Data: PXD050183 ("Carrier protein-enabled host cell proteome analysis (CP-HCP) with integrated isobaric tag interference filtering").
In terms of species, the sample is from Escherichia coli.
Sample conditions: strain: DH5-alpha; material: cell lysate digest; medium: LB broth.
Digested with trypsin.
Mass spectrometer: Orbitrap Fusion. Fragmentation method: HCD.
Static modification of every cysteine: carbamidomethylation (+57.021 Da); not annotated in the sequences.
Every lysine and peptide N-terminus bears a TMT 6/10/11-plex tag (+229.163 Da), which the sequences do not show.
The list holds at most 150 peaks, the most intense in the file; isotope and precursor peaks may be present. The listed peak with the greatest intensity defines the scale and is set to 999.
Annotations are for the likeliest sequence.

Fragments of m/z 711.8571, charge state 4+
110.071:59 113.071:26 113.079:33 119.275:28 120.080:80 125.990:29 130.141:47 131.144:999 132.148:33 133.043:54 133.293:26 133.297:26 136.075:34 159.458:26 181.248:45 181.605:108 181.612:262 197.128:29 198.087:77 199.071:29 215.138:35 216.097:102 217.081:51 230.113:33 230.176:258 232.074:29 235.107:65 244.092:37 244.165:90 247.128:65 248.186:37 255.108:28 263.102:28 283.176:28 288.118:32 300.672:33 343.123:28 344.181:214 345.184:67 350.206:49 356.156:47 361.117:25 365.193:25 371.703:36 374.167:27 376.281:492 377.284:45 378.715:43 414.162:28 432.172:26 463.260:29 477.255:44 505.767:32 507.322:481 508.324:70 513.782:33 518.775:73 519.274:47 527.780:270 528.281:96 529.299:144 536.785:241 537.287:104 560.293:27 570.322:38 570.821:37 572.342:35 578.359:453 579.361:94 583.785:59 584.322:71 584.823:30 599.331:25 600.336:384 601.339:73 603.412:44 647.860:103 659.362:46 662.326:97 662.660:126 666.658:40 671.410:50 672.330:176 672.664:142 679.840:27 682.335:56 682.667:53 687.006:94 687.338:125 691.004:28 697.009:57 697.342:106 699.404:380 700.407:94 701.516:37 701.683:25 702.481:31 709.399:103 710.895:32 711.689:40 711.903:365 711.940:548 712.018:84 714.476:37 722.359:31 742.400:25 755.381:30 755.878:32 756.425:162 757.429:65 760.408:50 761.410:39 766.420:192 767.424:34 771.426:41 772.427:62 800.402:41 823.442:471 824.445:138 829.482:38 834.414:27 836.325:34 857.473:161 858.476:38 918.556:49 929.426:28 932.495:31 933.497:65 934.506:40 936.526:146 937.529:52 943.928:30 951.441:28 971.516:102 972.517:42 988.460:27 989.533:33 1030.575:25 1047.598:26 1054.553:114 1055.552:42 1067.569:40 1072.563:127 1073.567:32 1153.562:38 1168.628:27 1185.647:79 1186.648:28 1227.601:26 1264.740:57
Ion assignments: reporter ion (131.144), y1 (376.281), y2 (507.322), y6 (823.442), y3 (578.359), b4 (600.336), b5 (699.404), y5 (766.420), b6 (756.425), b7 (857.473), y7 (936.526), b3 (529.299), y6 13C (824.445), b9 (1072.563), b9-H2O (1054.553), y4 (709.399), b8 (971.516), int(TN) (216.097), b5 13C (700.407), y3 13C (579.361), b10 (1185.647), int(TN-H2O) (198.087), b4 13C (601.339), y2 13C (508.324), b6 13C (757.429), immonium C(cam) (133.043), y7 13C (937.529), int(SE) (217.081), a5 (671.410), reporter ion (130.141), y1 13C (377.284), b8 13C (972.517), b9-H2O 13C (1055.552), y8 (1067.569), b7 13C (858.476), a7 (829.482), a4 (572.342), int(TI) (215.138), y5 13C (767.424), reporter ion 13C (132.148), int(SEA) (288.118), b9 13C (1073.567), int(TI-H2O) (197.128), int(SE-H2O) (199.071), b10 13C (1186.648), b10-NH3 (1168.628), int(GTNT) (374.167), y9 (1227.601)
Leading candidate: NGQAVGTNTIGSSEACMLGGMAMK with an M+1 precursor, almost certain
Modified residues: only the fixed ones
Molecular formula: C110[13C]8H201N31[15N]2O39S4
Monoisotopic mass: 2842.3851 Da
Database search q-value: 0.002
Precursor neutral mass: 2843.399 Da (M+1 peak)